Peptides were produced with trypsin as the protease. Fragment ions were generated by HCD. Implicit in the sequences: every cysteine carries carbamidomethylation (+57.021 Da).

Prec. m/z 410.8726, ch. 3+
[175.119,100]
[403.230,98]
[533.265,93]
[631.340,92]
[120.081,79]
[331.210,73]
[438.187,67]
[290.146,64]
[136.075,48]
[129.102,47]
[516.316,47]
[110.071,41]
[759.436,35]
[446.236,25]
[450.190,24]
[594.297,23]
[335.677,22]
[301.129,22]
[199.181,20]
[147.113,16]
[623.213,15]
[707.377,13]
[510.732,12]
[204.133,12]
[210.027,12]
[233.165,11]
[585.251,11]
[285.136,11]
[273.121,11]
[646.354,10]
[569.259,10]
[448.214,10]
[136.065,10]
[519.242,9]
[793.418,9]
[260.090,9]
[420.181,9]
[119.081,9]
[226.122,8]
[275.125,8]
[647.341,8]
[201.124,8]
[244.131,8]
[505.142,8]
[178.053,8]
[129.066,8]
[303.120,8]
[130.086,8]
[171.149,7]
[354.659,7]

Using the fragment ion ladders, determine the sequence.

Precursor m/z = 410.8726, charge = 3+, neutral mass = 1229.596 Da.

The y ladder begins at 19.018 (water plus a proton) and is read from the C-terminus:
y1 175.119: +156.101 = R
y 331.210: +156.091 = a mass that would fit R, or G + V
y 446.236: +115.026 = D
y 533.265: +87.029 = S
y 646.354: +113.089 = L/I
y 793.418: +147.064 = F
Remaining mass between the last y ion and MH+: 437.19 = an unread stretch

b series (read from the N-terminus; start 1.007, a proton):
b2 301.129: +300.122 = a mass that would fit H + Y, or N + W
b3 438.187: +137.058 = H
b4 585.251: +147.064 = F

Putting the steps together: <gap 300.122>HFLSD<gap 156.091>R. This is not a full sequence. L is written for L/I.

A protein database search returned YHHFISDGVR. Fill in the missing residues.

YH weighs 300.122, for the gap of 300.122.
GV weighs 156.090, for the gap of 156.091.
Whole peptide: calculated 1229.594 Da, measured 1229.596.

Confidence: 99%
Annotated peaks:
ion	m/z
y1	175.119
y3	331.210
y4	446.236
y5	533.265
y6	646.354
y7	793.418
b2	301.129
b3	438.187
b4	585.251
b3-H2O	420.181
int. IS	201.124
int. HH	275.125
int. HF	285.136
immonium H	110.071
immonium F	120.081
immonium Y	136.075